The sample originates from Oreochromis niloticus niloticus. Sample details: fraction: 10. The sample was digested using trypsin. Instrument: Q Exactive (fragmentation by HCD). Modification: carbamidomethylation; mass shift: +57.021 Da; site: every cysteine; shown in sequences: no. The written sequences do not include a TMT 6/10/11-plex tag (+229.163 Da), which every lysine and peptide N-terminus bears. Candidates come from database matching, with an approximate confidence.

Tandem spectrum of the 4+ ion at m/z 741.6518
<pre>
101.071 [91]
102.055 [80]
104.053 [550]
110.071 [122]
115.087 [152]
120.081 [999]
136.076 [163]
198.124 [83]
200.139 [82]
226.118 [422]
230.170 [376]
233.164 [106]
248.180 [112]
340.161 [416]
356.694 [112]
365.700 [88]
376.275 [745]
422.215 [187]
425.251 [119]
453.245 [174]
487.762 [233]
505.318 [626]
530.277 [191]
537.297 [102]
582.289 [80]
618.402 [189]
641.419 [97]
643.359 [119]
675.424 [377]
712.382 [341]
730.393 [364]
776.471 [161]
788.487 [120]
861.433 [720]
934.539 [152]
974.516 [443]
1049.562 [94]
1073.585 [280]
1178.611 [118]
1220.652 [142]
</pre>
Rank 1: GNELSMLVFLPQNIEDGTTGLEK
How sure: 0.99
Chemical formula: C125[13C]8H217N29[15N]2O42S; Error: +1.8 ppm; Bonds covered: 15 of 22; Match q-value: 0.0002; Organism: Oreochromis niloticus; Neutral mass: 2962.578 Da
Peak annotations: 101.07 is imm Q, 102.06 is imm E, 104.05 is imm M, 120.08 is imm F, 198.12 is PQ-CO internal, 226.12 is PQ internal, 230.17 is cleaved tag, 340.16 is PQN internal, 376.28 is y1, 453.25 is LPQN internal, 505.32 is y2, 530.28 is b3, 582.29 is PQNIE internal, 618.40 is y3, 643.36 is b4, 675.42 is y4, 712.38 is b5-H2O, 730.39 is b5, 776.47 is y5, 861.43 is b6, 934.54 is y7, 974.52 is b7, 1049.56 is y8, 1073.59 is b8, 1178.61 is y9, 1220.65 is b9